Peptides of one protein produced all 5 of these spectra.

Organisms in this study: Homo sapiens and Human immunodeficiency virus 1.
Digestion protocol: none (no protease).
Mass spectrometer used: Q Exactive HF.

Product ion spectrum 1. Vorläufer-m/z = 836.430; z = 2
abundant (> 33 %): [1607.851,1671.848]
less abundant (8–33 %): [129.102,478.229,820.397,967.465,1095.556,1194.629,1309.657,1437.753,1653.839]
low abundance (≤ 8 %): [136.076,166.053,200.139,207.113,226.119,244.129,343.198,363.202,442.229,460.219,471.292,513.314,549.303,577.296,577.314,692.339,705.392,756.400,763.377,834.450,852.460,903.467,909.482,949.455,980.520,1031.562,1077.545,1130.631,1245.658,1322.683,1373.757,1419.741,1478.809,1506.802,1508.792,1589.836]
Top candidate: YAKDVKFGADARALM[Oxidation] (99%)
Annotation: Imm-Y 136.076, y1 166.053, internal AK 200.139, a2 207.113, internal KD 244.129, internal KDV 343.198, b3 363.202, b4-18 460.219, internal KDVK 471.292, b4 478.229, y5-64 513.314, a5 549.303, b5 577.296, y5 577.314, y6 692.339, b6 705.392, y8-64 756.400, y7 763.377, y8 820.397, b7-18 834.450, b7 852.460, y9-64 903.467, b8 909.482, y9-18 949.455, y9 967.465, b9 980.520, y10-64 1031.562, b10-18 1077.545, b10 1095.556, y11-64 1130.631, y11 1194.629, y12-64 1245.658, y12 1309.657, b12 1322.683, y13-64 1373.757, y13-18 1419.741, y13 1437.753, a14 1478.809, b14 1506.802, y14 1508.792, precursor 1671.848

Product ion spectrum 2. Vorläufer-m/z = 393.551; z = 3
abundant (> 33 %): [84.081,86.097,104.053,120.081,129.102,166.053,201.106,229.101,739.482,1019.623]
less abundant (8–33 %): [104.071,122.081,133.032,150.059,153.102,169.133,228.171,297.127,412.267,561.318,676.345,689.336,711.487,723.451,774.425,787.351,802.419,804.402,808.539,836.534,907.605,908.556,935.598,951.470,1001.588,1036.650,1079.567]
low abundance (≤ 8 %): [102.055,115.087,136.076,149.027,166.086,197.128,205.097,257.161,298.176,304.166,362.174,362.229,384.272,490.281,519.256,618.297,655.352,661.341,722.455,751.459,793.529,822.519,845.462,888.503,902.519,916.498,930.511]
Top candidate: VKFGADARALM (99%)
Annotation: Imm-K-17 84.081, Imm-L/I 86.097, Imm-M 104.053, Imm-F 120.081, y1 150.059, b2 228.171, internal ARAL 412.267, y4 490.281, y5 561.318, y6 676.345, y8 804.402, b8 845.462, a9 888.503, b9 916.498, y9 951.470, y10 1079.567

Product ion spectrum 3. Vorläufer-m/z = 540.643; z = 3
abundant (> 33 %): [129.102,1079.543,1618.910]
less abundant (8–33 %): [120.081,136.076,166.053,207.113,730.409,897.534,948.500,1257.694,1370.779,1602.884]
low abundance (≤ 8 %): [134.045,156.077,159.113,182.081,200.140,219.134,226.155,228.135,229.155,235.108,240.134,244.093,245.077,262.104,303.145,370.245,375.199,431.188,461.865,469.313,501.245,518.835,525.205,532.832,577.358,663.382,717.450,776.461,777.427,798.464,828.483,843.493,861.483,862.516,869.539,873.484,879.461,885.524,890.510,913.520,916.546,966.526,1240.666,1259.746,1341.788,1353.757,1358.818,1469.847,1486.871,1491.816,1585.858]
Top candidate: KDKYKNIGAKLVQD (99%)
Annotation: y1 134.045, Imm-Y 136.076, y2-18 244.093, y2-17 245.077, y2 262.104, b5 663.382, y7 730.409, b6 777.427, y8 843.493, a7 862.516, b7-17 873.484, b7 890.510, b11 1259.746, b12-17 1341.788, b12 1358.818, b13-17 1469.847, b13 1486.871, y13 1491.816

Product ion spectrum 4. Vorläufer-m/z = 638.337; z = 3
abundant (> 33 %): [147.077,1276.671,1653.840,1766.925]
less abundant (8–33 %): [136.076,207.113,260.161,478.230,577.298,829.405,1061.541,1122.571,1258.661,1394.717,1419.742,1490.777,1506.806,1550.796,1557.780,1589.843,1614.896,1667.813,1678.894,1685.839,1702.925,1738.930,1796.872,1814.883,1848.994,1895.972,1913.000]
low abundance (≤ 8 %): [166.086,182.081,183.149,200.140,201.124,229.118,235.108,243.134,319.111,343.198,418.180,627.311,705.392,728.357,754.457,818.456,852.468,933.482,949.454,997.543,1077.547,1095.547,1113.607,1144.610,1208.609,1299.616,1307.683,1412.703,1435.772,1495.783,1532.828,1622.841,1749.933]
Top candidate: YAKDVKFGADARALM[Oxidation]LQ (99%)
Annotation: Imm-Y 136.076, y1 147.077, internal AK 200.140, a2 207.113, b2 235.108, y2-17 243.134, y2 260.161, y3-64 343.198, b4 478.230, b5 577.298, b6 705.392, y7-64 754.457, y7 818.456, b7 852.468, y8 933.482, y10-64 997.543, y10 1061.541, b10 1095.547, y11-64 1144.610, y11 1208.609, y13 1435.772, b14 1506.806, y14 1550.796, b15-64 1589.843, y15-64 1614.896, b15 1653.840, y15 1678.894, b16-64 1702.925, a16 1738.930, y16 1749.933, b16 1766.925, precursor 1913.000

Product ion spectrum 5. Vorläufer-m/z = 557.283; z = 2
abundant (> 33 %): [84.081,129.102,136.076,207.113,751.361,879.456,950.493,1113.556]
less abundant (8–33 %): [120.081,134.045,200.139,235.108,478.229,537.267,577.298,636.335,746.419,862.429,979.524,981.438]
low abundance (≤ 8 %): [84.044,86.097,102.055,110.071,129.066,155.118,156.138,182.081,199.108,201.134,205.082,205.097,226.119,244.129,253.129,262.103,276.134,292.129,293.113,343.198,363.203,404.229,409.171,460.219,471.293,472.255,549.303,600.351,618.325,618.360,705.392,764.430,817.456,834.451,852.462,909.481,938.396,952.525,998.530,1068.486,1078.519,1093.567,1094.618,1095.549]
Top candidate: YAKDVKFGAD (99%)
Annotation: Imm-K-17 84.081, Imm-F 120.081, internal GA 129.066, y1 134.045, Imm-Y 136.076, internal AK 200.139, y2 205.082, internal FG 205.097, a2 207.113, b2 235.108, internal KD 244.129, y3 262.103, internal FGA 276.134, internal KDV 343.198, b3 363.203, internal KFGA 404.229, y4 409.171, b4-18 460.219, internal KDVK 471.293, b4 478.229, y5 537.267, a5 549.303, b5 577.298, y6-18 618.325, y6 636.335, b6 705.392, y7 751.361, b7-18 834.451, b7 852.462, y8-17 862.429, y8 879.456, b8 909.481, y9 950.493, precursor 1113.556

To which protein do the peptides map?
60 kDa heat shock protein, mitochondrial (HSPD1, P10809, Homo sapiens).

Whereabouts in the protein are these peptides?
YAKDVKFGAD (26-35), YAKDVKFGADARALM (26-40), YAKDVKFGADARALMLQ (26-42), VKFGADARALM (30-40), KDKYKNIGAKLVQD (87-100).

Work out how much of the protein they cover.
31 out of 573 residues (5%).